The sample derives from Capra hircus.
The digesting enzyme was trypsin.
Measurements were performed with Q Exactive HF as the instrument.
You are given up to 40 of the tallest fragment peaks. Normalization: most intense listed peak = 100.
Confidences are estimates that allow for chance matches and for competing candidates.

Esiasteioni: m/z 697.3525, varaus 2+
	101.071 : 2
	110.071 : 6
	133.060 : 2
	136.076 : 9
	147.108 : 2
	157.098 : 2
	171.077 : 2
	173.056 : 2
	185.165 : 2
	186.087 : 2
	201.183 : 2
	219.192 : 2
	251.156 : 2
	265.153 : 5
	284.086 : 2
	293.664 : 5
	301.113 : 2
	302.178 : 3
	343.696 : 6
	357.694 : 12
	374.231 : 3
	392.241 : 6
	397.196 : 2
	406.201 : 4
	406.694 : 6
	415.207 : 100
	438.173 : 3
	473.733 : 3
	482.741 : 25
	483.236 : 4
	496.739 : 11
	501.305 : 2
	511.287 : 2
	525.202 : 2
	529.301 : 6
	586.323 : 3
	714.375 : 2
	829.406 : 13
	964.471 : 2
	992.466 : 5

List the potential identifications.
(+304.21)-SHGQDYLVGN
Confidence: 0.99

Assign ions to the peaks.
101.071 → Q immonium
110.071 → H immonium
133.060 → y1
136.076 → Y immonium
157.098 → internal VG
173.056 → y2-NH3
186.087 → internal GQ
301.113 → internal GQD
392.241 → b1
406.201 → b5-H2O++
406.694 → b5-NH3++
415.207 → b5++
438.173 → internal HGQD
496.739 → b6++
501.305 → a2
511.287 → b2-H2O
529.301 → b2
586.323 → b3
714.375 → b4
829.406 → b5
964.471 → a6
992.466 → b6

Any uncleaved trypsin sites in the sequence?
Count: 0.

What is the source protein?
Glutathione S-transferase (LOC102173702, A0A452DX94), residues 142 to 151; it is shared, with other genes numbering 3.

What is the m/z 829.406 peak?
Ion: b5. m/z: 829.406. Corresponds to the first 5 residues (SHGQD), charge 1+.